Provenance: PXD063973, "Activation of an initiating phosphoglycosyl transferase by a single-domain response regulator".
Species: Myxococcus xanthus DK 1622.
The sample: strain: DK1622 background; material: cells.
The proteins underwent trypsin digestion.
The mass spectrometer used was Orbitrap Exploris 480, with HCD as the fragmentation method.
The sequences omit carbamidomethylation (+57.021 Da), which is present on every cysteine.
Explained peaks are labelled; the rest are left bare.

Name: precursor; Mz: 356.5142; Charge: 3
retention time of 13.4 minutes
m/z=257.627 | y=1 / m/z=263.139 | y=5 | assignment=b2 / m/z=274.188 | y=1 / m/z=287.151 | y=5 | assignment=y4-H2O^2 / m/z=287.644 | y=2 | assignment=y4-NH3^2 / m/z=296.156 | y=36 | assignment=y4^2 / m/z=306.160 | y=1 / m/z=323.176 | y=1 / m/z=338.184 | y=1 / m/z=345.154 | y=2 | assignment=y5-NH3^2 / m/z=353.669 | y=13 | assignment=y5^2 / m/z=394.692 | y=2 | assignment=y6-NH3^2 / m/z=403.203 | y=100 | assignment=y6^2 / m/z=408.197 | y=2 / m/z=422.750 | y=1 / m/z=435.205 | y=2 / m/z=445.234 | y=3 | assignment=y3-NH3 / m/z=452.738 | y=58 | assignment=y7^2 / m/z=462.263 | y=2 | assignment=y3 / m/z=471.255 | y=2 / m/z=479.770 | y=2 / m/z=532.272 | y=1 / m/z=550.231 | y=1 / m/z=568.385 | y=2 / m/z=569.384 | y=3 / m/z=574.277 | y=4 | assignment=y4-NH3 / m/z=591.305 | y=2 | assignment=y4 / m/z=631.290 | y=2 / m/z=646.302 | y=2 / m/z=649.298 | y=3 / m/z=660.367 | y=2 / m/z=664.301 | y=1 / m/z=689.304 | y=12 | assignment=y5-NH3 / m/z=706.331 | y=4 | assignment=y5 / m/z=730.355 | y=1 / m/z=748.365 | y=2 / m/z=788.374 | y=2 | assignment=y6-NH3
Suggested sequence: YVVDEMRR - confident, 99%
PTMs: none; Monoisotopic mass: 1066.5230 Da; Precursor error: -2.1 ppm; Matched intensity: 88%; From protein: Phosphoglucosamine mutase (glmM, Q1D498); Protein positions: 321-328